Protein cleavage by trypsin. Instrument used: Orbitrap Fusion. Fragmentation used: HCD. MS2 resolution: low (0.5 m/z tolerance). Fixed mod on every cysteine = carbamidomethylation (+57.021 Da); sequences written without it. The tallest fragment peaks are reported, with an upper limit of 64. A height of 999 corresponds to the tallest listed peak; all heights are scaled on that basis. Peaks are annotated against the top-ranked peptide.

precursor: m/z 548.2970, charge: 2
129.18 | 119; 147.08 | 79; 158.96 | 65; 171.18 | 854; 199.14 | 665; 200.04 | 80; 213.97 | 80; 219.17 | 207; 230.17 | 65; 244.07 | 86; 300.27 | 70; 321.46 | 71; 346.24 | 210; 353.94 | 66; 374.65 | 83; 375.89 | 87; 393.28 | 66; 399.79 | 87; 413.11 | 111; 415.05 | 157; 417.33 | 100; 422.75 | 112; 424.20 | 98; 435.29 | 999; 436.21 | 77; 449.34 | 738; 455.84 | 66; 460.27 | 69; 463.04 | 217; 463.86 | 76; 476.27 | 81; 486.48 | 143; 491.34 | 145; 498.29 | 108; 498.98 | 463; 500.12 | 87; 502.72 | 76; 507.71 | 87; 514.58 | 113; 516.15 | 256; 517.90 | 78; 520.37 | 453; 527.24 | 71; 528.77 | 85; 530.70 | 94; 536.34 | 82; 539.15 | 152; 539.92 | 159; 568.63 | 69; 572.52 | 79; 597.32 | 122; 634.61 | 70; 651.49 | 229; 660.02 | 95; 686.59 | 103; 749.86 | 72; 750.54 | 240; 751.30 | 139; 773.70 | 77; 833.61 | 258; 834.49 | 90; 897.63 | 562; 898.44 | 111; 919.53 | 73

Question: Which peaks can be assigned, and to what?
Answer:
147.08  y1
651.49  y5
750.54  y6
375.89  y6 2+
897.63  y7
449.34  y7 2+
498.98  y8 2+
199.14  b2
346.24  b3
129.18  y1-H2O
520.37  y4-NH3
171.18  a2
898.44  y7 M+1

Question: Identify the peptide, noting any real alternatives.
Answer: VVFVNKM(+15.99)DK - secure

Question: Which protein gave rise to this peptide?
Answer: Elongation factor G (fusA, A9W4P8), residues 131 to 139.

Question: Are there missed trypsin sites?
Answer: The number of missed sites is 1: after K6.

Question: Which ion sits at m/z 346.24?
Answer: The ion b3 gives the peak at m/z 346.24; it corresponds to the first 3 residues (VVF), charge 1+.

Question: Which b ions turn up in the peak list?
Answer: b2 and b3.